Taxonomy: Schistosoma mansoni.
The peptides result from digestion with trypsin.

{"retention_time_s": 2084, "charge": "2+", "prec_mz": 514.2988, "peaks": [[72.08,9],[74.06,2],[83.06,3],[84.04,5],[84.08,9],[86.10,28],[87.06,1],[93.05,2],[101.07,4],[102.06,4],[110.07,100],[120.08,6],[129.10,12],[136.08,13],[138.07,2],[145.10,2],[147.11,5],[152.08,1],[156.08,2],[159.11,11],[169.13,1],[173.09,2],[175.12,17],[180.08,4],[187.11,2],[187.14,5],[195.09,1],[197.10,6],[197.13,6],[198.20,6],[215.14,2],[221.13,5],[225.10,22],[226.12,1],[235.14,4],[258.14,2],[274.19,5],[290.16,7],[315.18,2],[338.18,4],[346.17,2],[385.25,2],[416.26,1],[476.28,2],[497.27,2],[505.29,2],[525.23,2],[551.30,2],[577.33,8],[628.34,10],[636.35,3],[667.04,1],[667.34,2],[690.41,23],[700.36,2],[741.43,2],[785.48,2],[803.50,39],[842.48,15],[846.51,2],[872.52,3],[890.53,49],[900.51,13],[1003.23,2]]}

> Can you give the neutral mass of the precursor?
The value is 1026.583 Da, the product of (m/z − 1.00728) and 2.

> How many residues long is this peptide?
Number of residues: 9.

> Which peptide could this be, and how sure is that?
HSILTLTSR
How sure: high, 99%
Other candidates: none in contention

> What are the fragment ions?
175.12 [y1], 476.28 [y4], 577.33 [y5], 690.41 [y6], 803.50 [y7], 890.53 [y8], 225.10 [b2], 338.18 [b3], 346.17 [y3-NH3], 785.48 [y7-H2O], 872.52 [y8-H2O], 197.10 [a2], 505.29 [prec-H2O++], 187.14 [int. LT-CO], 197.13 [int. LT-H2O], 215.14 [int. LT], 74.06 [T immonium], 86.10 [L/I immonium], 110.07 [H immonium]